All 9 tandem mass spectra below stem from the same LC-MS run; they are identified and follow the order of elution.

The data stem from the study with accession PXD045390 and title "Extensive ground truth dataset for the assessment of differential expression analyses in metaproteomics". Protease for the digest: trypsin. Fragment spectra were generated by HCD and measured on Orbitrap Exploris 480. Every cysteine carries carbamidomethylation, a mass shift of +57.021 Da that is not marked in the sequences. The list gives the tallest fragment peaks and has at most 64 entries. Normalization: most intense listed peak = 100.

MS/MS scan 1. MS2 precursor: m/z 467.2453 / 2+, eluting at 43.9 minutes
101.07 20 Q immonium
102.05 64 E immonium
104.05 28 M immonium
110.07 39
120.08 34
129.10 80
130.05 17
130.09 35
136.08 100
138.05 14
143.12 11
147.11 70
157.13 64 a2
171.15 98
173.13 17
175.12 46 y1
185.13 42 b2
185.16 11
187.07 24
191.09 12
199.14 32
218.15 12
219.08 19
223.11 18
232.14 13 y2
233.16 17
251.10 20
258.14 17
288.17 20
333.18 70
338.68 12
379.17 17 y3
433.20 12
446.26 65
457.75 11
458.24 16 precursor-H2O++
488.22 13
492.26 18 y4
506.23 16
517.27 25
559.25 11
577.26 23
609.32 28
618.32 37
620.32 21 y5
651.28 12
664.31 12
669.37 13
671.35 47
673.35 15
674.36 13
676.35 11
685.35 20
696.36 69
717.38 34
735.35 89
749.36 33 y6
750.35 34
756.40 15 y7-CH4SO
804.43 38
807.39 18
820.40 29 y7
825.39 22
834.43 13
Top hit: LAEQIM[Oxidation]GR (high, 99%)
Molecular formula: C38H68N12O13S
Theoretical neutral mass: 932.4750 Da
Precursor error: +1.2 ppm
Order not fixed by the main ion series: none
Probable co-eluting peptide: M[Oxidation]KETAESYLGEK [z=3] - y1 147.11, y3 333.18, y4 446.26, b4 506.23, b5 577.26, y5 609.32, y6 696.36, y7 825.39

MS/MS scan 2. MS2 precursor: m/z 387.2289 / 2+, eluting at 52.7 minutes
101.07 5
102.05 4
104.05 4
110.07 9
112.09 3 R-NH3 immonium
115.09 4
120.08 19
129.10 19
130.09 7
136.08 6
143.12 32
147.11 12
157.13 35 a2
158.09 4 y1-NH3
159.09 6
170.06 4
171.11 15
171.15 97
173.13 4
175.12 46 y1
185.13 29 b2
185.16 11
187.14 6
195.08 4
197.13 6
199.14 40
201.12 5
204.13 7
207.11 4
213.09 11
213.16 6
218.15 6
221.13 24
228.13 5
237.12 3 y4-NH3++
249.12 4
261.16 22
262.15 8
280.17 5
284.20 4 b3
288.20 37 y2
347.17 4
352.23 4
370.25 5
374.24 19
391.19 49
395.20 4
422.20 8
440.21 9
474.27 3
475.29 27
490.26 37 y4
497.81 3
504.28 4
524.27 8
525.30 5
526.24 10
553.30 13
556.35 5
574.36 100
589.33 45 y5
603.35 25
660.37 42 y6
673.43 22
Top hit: IAVSDIR (fairly high, 95%)
Molecular formula: C33H60N10O11
Theoretical neutral mass: 772.4443 Da
Precursor error: -1.4 ppm
Order not fixed by the main ion series: S4-D5
Probable co-eluting peptide: VVVTLGGK [z=2] - y1 147.11, b2 199.14, y2 204.13, y3 261.16, y4 374.24, y5 475.29, y6 574.36, y7 673.43

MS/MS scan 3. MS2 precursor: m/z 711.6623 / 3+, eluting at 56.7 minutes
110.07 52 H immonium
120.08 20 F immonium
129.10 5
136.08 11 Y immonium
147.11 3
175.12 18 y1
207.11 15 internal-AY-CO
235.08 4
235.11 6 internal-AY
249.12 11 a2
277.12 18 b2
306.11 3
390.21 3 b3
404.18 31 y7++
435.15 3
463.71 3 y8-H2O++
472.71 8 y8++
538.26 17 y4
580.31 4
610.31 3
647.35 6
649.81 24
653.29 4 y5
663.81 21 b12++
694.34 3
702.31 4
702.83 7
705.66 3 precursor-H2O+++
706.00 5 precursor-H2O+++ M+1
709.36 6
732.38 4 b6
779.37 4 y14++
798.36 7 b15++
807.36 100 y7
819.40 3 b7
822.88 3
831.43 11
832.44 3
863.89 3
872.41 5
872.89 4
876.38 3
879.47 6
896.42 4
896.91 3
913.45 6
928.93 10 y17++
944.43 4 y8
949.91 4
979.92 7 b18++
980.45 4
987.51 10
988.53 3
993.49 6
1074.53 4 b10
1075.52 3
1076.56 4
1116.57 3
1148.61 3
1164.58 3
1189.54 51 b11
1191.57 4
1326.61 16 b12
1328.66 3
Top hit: FELADRSPASDHPGDAYER (high, 99%)
Molecular formula: C91H133N27O33
Theoretical neutral mass: 2131.9559 Da
Precursor error: +4.3 ppm
Order not fixed by the main ion series: F1-E2, A4-D5, P8-S10, P13-G14, A16-E18

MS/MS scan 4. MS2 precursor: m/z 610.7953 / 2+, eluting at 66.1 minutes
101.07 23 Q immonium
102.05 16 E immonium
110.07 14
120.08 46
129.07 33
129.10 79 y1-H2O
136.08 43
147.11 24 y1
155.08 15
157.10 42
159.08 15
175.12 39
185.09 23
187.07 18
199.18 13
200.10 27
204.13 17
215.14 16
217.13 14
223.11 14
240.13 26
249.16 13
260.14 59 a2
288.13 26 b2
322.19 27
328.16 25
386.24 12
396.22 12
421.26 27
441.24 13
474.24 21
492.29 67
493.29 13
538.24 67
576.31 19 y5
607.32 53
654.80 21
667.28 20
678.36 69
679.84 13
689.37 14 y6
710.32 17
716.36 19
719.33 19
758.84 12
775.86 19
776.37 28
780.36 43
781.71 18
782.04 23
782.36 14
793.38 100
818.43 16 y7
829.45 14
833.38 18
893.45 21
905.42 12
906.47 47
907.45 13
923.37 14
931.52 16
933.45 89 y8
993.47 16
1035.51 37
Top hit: TWDELTEQAK (fairly high, 90%)
Molecular formula: C53H81N13O20
Theoretical neutral mass: 1219.5721 Da
Precursor error: +3.2 ppm
Order not fixed by the main ion series: T1-W2, T6-A9
Probable co-eluting peptide: AGAQLLEPM[Oxidation]M[Oxidation]K [z=2] - b2 129.07, b3 200.10, b4 328.16, y4 538.24, y5 667.28, y6 780.36, y7 893.45

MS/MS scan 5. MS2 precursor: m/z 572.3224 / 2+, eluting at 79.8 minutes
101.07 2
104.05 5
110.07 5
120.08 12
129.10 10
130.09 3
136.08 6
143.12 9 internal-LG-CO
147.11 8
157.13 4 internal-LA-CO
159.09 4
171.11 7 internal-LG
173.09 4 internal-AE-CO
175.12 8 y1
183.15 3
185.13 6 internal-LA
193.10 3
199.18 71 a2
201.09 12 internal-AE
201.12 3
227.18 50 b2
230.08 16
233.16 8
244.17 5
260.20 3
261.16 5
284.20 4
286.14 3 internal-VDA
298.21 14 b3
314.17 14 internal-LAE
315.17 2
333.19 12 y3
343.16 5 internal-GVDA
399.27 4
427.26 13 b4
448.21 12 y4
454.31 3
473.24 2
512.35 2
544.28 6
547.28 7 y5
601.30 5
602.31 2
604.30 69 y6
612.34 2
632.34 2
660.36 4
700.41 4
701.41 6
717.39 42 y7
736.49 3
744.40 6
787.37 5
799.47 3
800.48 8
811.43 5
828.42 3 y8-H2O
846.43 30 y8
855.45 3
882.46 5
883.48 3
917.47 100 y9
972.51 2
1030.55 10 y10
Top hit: LLAELGVDASR (high, 99%)
Molecular formula: C49H86N14O17
Theoretical neutral mass: 1142.6295 Da
Precursor error: +0.6 ppm
Order not fixed by the main ion series: A9-S10

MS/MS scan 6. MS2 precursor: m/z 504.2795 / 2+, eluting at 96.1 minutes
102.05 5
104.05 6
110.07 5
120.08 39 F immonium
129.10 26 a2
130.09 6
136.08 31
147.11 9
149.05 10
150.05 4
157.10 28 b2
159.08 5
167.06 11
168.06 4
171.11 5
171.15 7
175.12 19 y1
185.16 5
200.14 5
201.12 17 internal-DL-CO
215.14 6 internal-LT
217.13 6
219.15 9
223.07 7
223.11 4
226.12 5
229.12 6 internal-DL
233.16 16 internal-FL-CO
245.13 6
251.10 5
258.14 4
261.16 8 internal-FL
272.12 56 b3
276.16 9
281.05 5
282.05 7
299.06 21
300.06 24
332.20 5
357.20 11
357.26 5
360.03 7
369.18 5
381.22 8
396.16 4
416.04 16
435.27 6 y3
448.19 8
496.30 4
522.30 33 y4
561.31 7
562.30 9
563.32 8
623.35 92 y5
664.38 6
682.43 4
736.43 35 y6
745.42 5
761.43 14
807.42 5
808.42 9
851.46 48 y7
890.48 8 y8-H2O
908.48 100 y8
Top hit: VGDLTSFLR (high, 99%)
Molecular formula: C45H74N12O14
Theoretical neutral mass: 1006.5447 Da
Precursor error: -0.3 ppm
Order not fixed by the main ion series: F7-L8

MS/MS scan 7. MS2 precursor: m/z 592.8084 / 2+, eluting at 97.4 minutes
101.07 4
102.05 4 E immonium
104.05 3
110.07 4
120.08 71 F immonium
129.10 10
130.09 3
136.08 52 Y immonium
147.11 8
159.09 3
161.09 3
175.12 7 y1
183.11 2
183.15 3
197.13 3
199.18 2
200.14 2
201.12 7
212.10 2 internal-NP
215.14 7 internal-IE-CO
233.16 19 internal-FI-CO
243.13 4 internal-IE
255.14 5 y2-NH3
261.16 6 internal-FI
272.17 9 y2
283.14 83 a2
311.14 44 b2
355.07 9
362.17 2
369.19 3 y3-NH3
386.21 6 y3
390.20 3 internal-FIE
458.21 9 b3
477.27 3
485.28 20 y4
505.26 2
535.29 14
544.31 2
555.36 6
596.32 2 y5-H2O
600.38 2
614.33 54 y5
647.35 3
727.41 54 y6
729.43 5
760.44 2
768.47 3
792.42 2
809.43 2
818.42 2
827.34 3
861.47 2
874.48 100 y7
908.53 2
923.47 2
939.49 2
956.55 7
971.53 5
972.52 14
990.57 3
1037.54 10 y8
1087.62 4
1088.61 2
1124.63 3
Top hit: FYFIEVNPR (high, 99%)
Molecular formula: C58H81N13O14
Theoretical neutral mass: 1183.6026 Da
Precursor error: -0.3 ppm
Order not fixed by the main ion series: none

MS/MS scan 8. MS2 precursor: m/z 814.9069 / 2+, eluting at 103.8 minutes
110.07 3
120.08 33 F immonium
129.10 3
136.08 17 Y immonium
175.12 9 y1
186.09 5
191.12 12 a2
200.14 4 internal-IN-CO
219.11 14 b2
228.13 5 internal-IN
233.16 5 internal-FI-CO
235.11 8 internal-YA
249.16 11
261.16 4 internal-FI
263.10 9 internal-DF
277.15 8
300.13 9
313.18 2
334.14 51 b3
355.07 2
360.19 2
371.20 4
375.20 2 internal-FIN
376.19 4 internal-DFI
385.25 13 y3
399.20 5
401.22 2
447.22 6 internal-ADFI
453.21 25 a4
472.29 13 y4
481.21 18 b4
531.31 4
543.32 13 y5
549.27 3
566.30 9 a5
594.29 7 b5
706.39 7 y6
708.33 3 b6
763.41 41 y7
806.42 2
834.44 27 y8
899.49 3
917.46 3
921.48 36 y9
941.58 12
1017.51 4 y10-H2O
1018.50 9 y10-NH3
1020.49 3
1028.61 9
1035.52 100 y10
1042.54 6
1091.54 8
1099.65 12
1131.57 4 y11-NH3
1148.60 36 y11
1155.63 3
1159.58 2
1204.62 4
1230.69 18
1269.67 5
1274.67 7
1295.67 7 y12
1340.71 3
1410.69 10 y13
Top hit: FADFINSAGYASPIR (high, 99%)
Molecular formula: C75H109N19O22
Theoretical neutral mass: 1627.7995 Da
Precursor error: -0.1 ppm
Order not fixed by the main ion series: F1-A2, P13-I14

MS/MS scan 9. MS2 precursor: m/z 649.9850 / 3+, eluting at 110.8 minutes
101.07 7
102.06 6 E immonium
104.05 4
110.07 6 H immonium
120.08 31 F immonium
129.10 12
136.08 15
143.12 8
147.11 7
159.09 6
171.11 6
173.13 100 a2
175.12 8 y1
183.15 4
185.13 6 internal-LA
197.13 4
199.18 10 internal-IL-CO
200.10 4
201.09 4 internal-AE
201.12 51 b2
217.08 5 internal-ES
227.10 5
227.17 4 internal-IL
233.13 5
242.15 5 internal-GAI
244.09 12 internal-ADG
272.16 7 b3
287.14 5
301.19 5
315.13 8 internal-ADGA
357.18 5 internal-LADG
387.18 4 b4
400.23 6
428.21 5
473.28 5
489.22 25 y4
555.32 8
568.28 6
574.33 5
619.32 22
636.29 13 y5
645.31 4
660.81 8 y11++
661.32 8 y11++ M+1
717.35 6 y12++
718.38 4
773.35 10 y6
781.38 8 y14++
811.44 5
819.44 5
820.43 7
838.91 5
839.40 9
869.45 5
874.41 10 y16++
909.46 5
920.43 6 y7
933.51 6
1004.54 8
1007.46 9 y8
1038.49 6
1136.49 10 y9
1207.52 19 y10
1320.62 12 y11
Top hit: SLADGAILAESFHFPCGR (high, 99%)
Molecular formula: C86H130N24O26S
Theoretical neutral mass: 1946.9309 Da
Precursor error: +1.2 ppm
Order not fixed by the main ion series: S1-L2, G5-A6, P15-G17